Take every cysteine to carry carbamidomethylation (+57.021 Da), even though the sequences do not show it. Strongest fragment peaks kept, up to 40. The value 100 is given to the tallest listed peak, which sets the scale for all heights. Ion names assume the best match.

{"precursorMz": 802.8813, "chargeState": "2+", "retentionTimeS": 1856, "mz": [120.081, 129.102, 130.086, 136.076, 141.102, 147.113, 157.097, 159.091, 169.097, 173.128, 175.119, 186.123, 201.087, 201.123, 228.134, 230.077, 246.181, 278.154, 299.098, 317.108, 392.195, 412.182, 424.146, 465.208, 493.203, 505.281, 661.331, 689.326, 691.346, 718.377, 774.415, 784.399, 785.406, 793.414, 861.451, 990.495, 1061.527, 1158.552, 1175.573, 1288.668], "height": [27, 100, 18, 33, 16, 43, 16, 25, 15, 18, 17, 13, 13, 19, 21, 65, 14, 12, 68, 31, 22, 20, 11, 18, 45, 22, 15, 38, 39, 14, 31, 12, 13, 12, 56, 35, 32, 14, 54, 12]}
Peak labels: 129.102 [y1-H2O] | 299.098 [b3-H2O] | 230.077 [b2] | 861.451 [y8] | 1175.573 [y11] | 147.113 [y1] | 691.346 [y6] | 990.495 [y9] | 1061.527 [y10] | 317.108 [b3] | 505.281 [y4] | 392.195 [y3] | 228.134 [IN internal] | 412.182 [b4-H2O] | 201.123 [SI internal] | 173.128 [SI-CO internal] | 130.086 [y1-NH3] | 1158.552 [y11-NH3] | 201.087 [AE internal] | 278.154 [y2] | 1288.668 [y12]
Best match: NDSINAEGLGELNMK (prob. 99%)
Modified residues: none | Chemical formula: C65H109N19O26S | Theoretical neutral mass: 1603.7512 Da | Matched intensity: 65% | Bonds covered: 11 of 14 | Observed mass: 1603.748 Da | Order not shown by the fragments: N1-D2, G8-L9, G10-E11

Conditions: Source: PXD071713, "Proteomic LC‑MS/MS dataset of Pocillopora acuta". Species: Pocillopora acuta. Conditions of this sample: material: whole larvae (pool of 10); time: stage 4 settler. Proteolysis was carried out with trypsin. Precursors were fragmented using HCD; instrument: Q Exactive HF.